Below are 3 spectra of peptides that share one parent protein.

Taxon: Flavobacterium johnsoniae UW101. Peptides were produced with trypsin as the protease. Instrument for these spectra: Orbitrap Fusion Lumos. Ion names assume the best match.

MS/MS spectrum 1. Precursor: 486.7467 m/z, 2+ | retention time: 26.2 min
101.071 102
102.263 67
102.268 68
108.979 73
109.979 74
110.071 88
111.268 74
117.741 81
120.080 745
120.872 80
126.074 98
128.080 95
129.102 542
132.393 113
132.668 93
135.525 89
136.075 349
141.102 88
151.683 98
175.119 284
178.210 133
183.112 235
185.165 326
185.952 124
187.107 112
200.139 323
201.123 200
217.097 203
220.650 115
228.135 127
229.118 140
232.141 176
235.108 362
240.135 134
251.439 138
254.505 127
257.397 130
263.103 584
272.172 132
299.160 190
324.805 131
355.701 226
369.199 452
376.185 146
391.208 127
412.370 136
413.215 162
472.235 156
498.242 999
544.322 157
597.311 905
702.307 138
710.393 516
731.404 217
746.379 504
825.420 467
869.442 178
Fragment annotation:
y4 498.24
y5 597.31
immonium F 120.08
b2 263.10
y6 710.39
y7 825.42
y3 369.20
a2 235.11
y1 175.12
y6²⁺ 355.70
int DL-CO 201.12
y5²⁺ 299.16
y2 232.14
y7²⁺ 413.22
b3 376.19
int DL 229.12
immonium H 110.07
Candidates: {"FDLVEHGR": "99%"}

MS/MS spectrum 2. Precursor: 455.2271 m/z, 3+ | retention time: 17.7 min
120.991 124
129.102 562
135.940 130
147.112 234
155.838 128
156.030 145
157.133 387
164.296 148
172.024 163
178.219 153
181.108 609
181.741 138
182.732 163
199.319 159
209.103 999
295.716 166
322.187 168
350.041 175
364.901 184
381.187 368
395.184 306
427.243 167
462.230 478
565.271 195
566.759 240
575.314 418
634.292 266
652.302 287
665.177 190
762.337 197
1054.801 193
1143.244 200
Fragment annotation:
b2 209.10
a2 181.11
y1-H2O 129.10
y4 462.23
y5 575.31
b7²⁺ 395.18
b6 652.30
b6-H2O 634.29
y1 147.11
b5 565.27
b3 322.19
Candidates: {"HAIENSHINNSK": "99%"}

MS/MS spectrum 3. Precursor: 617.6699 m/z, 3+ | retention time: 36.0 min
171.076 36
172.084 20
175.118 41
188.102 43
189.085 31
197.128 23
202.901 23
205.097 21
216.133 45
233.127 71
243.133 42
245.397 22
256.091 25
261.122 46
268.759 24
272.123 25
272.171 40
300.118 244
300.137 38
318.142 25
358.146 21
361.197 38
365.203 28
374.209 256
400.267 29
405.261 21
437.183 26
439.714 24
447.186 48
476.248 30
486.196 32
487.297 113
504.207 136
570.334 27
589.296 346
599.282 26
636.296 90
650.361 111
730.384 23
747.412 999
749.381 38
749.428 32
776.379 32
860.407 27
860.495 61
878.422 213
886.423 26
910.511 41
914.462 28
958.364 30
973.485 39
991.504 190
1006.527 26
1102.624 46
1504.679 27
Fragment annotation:
y6 747.41
y6²⁺ 374.21
b8 878.42
b9 991.50
y4 487.30
y5 650.36
b6 636.30
int PY-CO 233.13
y7 860.50
int PY 261.12
y9 1102.62
b2 216.13
int IE 243.13
y1 175.12
y2 272.17
b7 749.38
int PYSK 476.25
y3 400.27
y6-H2O²⁺ 365.20
b8-H2O 860.41
b8²⁺ 439.71
y6-NH3 730.38
int GF 205.10
Candidates: {"SKDTGFIELIPYSKPR": "99%"}

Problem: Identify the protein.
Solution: YobI-like P-loop NTPase domain-containing protein (Fjoh_3146, A5FF60).

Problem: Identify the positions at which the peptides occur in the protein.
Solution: HAIENSHINNSK (594-605), FDLVEHGR (917-924), SKDTGFIELIPYSKPR (1217-1232).

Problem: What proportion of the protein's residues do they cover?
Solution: Of the 1233 residues in the protein, the peptides cover 36, or 3%.